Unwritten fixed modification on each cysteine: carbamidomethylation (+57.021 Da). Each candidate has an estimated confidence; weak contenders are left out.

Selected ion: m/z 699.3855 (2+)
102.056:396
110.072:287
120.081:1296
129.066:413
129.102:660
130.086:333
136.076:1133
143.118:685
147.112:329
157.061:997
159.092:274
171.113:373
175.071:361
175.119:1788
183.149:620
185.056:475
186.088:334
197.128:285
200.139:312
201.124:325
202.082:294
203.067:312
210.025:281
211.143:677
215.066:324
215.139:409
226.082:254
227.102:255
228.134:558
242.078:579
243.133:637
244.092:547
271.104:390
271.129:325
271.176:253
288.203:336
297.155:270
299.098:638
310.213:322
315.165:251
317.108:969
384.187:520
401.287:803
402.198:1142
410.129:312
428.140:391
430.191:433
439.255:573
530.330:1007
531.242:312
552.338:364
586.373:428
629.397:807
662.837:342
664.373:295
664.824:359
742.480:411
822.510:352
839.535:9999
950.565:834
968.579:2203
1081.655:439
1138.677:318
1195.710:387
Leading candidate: N[+0.9840]SGGLEPLVELLR - high
Mods: deamidation on N1 | Precursor mass error: +0.2 ppm | Bond coverage: 11 of 12 | Order not fixed by the main ion series: N1-S2
Interpreted peaks:
175.119: y1 +R
288.203: y2 +L
401.287: y3 +L
530.330: y4 +E
629.397: y5 +V
742.480: y6 +L
839.535: y7 +P
968.579: y8 +E
1081.655: y9 +L
1138.677: y10 +G
1195.710: y11 +G
203.067: b2 +N[+0.9840]S
317.108: b4 +GG
430.191: b5 +L
271.176: y2-NH3
822.510: y7-NH3
950.565: y8-H2O
185.056: b2-H2O
242.078: b3-H2O
299.098: b4-H2O
175.071: a2
402.198: a5
143.118: internal GL-CO
171.113: internal GL
183.149: internal PL-CO
202.082: internal SGG
211.143: internal PL
215.139: internal LE-CO
227.102: internal EP
228.134: internal GGL
243.133: internal LE
310.213: internal PLV
315.165: internal SGGL
439.255: internal EPLV
552.338: internal PLVEL
102.056: immonium E

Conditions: The sample under study is from Homo sapiens. Sample conditions: material: ejaculated spermatozoa. Digestion of the proteins employed trypsin. Fragmentation: HCD.